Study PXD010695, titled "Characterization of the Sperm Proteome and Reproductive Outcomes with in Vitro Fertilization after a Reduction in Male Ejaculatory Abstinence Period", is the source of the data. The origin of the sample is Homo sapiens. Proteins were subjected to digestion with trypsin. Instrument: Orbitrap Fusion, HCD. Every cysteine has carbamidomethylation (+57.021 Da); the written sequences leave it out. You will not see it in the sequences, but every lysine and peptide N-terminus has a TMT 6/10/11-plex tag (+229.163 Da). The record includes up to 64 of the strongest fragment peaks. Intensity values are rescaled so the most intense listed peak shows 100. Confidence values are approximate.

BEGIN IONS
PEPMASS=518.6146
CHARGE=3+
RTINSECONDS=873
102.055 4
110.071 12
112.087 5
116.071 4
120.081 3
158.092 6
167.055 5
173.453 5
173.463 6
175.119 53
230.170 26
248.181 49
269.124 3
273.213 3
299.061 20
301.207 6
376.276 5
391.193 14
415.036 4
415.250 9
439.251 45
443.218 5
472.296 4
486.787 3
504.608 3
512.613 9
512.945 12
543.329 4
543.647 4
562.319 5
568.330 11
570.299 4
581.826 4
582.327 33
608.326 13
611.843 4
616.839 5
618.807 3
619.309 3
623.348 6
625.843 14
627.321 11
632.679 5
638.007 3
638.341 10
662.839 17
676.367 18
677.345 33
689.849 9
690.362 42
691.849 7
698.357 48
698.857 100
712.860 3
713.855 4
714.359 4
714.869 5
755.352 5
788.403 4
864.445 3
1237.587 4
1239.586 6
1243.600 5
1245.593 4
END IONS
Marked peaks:
m/z 175.12: y1
m/z 391.19: y3
m/z 439.25: y5(2+)
m/z 570.30: y7(2+)
m/z 627.32: y8(2+)
m/z 301.21: b1
m/z 415.25: b2
m/z 562.32: b3
m/z 677.35: b4
m/z 582.33: b6(2+)
m/z 625.84: b7(2+)
m/z 690.36: b8(2+)
m/z 158.09: y1-NH3
m/z 618.81: y8-NH3(2+)
m/z 616.84: b7-H2O(2+)
m/z 273.21: a1
m/z 512.61: prec-H2O(3+)
m/z 512.95: prec-NH3(3+)
m/z 102.06: immonium E
m/z 112.09: immonium R-NH3
m/z 120.08: immonium F
m/z 230.17: intact tag
m/z 619.31: y8-NH3(2+) 13C
Hits:
1. ANFDKESER | 99%
Modified residues: only the fixed ones | Monoisotopic mass: 1552.8251 Da | Protein's organism: Homo sapiens